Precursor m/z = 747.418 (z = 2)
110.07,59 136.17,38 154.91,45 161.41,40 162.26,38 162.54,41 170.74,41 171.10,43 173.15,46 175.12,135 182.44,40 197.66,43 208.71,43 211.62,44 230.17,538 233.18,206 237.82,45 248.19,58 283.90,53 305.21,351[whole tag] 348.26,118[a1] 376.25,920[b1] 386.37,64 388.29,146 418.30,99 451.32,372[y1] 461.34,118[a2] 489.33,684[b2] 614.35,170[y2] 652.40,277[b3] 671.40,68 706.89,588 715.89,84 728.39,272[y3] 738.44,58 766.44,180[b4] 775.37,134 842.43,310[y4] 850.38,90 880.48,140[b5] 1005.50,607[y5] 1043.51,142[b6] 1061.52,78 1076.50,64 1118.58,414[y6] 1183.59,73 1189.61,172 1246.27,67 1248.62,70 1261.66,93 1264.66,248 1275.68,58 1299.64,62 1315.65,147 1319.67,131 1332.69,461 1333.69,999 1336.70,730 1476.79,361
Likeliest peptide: [TMTpro]-AIYNNM[Dioxidation]K[TMTpro]
How sure: 90%
Modifications: a TMTpro tag on the N-terminus, dioxidation on M6 and a TMTpro tag on K7
Calculated monoisotopic mass: 1492.8205 Da
Matched intensity: 43%
Bonds covered: 6 of 6
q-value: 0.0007

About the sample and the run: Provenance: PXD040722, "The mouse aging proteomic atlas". Sample from Mus musculus. The proteins had been digested by trypsin. Source instrument: Orbitrap Fusion Lumos.